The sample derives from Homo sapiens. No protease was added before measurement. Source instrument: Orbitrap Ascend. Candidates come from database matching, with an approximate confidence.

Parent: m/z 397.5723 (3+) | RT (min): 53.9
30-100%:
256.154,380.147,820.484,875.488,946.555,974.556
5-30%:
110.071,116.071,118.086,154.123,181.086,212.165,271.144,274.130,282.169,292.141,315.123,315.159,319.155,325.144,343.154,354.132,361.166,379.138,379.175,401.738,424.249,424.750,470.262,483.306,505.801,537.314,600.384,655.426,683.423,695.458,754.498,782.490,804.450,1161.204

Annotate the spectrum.
118.086: y1, 600.384: y6, 292.141: b3, 379.175: b4, 804.450: b8, 875.488: b9, 974.556: b10, 537.314: b11^2, 274.130: b3-H2O, 361.166: b4-H2O, 181.086: b4-H2O^2, 946.555: a10, 110.071: Imm-H

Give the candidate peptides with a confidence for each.
GPHSIVGRAVVV (0.98)

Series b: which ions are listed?
b3, b4, b8, b9, b10 and b11.

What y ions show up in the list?
y1 and y6.

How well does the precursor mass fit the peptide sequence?
We calculate m/z 397.5717, so the error is +1.6 ppm.